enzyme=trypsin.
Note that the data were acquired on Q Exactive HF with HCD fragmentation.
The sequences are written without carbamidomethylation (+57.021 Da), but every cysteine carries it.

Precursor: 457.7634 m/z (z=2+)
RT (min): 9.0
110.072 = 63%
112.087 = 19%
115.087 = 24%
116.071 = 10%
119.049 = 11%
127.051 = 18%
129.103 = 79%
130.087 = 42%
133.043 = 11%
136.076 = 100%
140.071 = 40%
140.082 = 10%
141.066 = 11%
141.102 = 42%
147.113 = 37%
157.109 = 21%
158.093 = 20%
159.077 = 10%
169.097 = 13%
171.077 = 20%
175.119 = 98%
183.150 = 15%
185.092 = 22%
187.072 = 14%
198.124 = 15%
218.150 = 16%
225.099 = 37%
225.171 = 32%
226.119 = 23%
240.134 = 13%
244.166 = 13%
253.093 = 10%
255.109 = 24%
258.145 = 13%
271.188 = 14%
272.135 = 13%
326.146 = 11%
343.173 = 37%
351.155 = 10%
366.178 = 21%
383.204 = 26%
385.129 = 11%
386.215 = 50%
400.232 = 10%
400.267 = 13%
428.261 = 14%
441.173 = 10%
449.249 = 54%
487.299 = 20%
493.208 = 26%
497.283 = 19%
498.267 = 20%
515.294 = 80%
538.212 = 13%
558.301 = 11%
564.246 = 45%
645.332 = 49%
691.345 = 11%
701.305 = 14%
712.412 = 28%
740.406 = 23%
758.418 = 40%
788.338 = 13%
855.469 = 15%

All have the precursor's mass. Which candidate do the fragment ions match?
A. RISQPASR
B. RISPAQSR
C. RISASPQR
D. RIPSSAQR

C, peptide RISASPQR. Looking at matched b and y ions, we get 5 for A, 5 for B, 8 for C and 4 for D.

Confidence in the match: 99%
Ions assigned: y1 (175.12) | y3 (400.23) | y5 (558.30) | y6 (645.33) | y7 (758.42) | b4 (428.26) | b5 (515.29) | b7 (740.41) | y1-H2O (157.11) | y1-NH3 (158.09) | y3-NH3 (383.20) | b5-H2O (497.28) | b5-NH3 (498.27) | a4 (400.27) | a5 (487.30) | a7 (712.41) | prec-NH3 2+ (449.25) | Imm-R-NH3 (112.09)